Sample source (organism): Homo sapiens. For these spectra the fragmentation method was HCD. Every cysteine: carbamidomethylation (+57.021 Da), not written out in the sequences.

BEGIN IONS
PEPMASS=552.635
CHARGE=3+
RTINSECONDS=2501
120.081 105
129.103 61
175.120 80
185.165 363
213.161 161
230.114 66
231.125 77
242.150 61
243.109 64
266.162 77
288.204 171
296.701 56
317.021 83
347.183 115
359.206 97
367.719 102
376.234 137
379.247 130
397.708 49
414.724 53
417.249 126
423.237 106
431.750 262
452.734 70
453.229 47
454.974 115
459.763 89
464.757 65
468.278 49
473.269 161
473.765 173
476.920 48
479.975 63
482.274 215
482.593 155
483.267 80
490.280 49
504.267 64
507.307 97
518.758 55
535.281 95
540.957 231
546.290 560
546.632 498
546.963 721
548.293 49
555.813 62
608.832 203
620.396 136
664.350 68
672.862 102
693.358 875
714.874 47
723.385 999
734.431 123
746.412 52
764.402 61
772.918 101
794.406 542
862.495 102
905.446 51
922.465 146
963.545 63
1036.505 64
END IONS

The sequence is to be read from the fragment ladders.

A neutral mass of 1654.883 Da follows from the precursor at m/z 552.635 with charge 3+.

y ladder, read from the C-terminal end, beginning with water plus a proton (19.018):
y1 175.120: +156.102 = R
y2 288.204: +113.084 = L/I
y3 417.249: +129.045 = E
y4 546.290: +129.041 = E
y5 693.358: +147.068 = F
y6 794.406: +101.048 = T
y7 922.465: +128.059 = Q
y8 1036.505: +114.040 = N
From: last y ion; to: whole peptide (MH+); difference: 619.39 = an open gap

The b ions, taken from the N-terminus, build up from a proton (1.007):
b2 266.162: +265.155 = a gap that fits H + K (order open)
b3 379.247: +113.085 = L/I
b4 507.307: +128.060 = Q
b5 620.396: +113.089 = L/I
b6 734.431: +114.035 = N
b7 862.495: +128.064 = Q
b8 963.545: +101.050 = T

That gives [gap 265.155]LQLNQTFEELR; these steps do not settle the rest. Any L could be I.

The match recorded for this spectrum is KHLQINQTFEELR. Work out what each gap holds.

265.155 Da is KH, whose residues add up to 265.154.
Peptide mass: 1654.879 Da (calculated).

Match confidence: almost certain, 99%
Fragment ions: 120.081 imm(F), 175.120 y1, 230.114 int QT, 242.150 int LQ, 243.109 int NQ, 266.162 b2, 288.204 y2, 347.183 y5++, 359.206 b6-NH3++, 367.719 b6++, 379.247 b3, 397.708 y6++, 417.249 y3, 423.237 b7-NH3++, 431.750 b7++, 452.734 y7-H2O++, 453.229 y7-NH3++, 473.269 b8-H2O++, 473.765 b8-NH3++, 482.274 b8++, 490.280 b4-NH3, 507.307 b4, 518.758 y8++, 546.290 y4, 546.632 prec-H2O+++, 546.963 prec-NH3+++, 555.813 b9++, 620.396 b5, 693.358 y5, 734.431 b6, 764.402 y12++, 794.406 y6, 862.495 b7, 905.446 y7-NH3, 922.465 y7, 963.545 b8, 1036.505 y8